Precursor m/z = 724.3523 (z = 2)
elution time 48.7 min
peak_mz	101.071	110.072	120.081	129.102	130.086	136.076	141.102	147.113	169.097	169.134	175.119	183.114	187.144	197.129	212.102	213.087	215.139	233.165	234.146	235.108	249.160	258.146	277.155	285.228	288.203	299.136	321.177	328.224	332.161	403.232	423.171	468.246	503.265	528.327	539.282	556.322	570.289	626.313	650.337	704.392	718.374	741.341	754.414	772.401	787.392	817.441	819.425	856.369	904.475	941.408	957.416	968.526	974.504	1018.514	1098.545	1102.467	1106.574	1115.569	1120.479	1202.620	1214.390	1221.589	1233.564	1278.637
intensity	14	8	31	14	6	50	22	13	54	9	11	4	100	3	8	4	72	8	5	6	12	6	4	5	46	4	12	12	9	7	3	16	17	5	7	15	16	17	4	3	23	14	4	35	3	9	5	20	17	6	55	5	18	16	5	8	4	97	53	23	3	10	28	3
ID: TLLYTDDSAFSSK
Estimated confidence: 0.99
Modified residues: none; Chemical formula: C64H98N14O24; Calculated monoisotopic mass: 1446.6878 Da; Precursor error: +1.5 ppm; Backbone bonds with an ion: 11 of 12; From protein: Putative radical sam proteins (A0A3Q0KP73); Residues: 72-84; Order taken from the database: T1-L2
Peak identities: 120.081 is immonium F; 129.102 is y1-H2O; 130.086 is y1-NH3; 136.076 is immonium Y; 147.113 is y1; 187.144 is a2; 197.129 is b2-H2O; 215.139 is b2; 234.146 is y2; 235.108 is int(FS); 249.160 is int(LY-CO); 277.155 is int(LY); 321.177 is y3; 328.224 is b3; 468.246 is y4; 539.282 is y5; 626.313 is y6; 741.341 is y7; 856.369 is y8; 957.416 is y9; 1102.467 is y10-H2O; 1120.479 is y10; 1233.564 is y11
Likely also present: QVDSSLDSELLSR (2+), giving 175.119 is y1; 704.392 is y6; 819.425 is y7; 1106.574 is y10; 1221.589 is y11

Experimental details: Sample organism: Schistosoma mansoni. The digest was prepared with trypsin.